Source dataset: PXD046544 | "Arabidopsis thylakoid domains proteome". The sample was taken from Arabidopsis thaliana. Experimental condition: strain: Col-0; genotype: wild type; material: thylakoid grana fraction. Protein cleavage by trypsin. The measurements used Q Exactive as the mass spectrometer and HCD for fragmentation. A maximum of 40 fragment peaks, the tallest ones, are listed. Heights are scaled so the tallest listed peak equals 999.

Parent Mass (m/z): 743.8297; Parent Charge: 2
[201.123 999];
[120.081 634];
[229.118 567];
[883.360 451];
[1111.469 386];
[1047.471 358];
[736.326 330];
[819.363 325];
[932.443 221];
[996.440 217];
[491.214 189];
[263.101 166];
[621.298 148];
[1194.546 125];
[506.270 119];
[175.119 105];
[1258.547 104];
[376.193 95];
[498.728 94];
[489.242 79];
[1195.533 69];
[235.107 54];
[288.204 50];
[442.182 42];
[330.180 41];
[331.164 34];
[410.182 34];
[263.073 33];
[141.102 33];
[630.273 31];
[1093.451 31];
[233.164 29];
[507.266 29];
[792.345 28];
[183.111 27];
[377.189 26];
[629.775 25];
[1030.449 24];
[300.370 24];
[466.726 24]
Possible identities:
1) DLFDIM(ox)DDW(diox)LR	good, 90%
Molecular formula: C65H95N15O23S; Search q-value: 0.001; Organism: Arabidopsis thaliana; Precursor neutral mass: 1485.645 Da; Residues the ladder does not order: D1-L2
Ions assigned: 201.123 a2, 120.081 imm(F), 229.118 b2, 883.360 y6, 1111.469 y8, 1047.471 y8-CH4SO, 736.326 y5, 819.363 y6-CH4SO, 932.443 y7-CH4SO, 996.440 y7, 491.214 b4, 263.101 internal-FD, 621.298 y4, 1194.546 y9-CH4SO, 506.270 y3, 175.119 y1, 1258.547 y9, 498.728 y7^2, 489.242 y3-NH3, 235.107 internal-FD-CO, 288.204 y2, 442.182 y6^2, 410.182 y6-CH4SO^2, 630.273 y9^2 13C, 1093.451 y8-H2O, 629.775 y9^2, 466.726 y7-CH4SO^2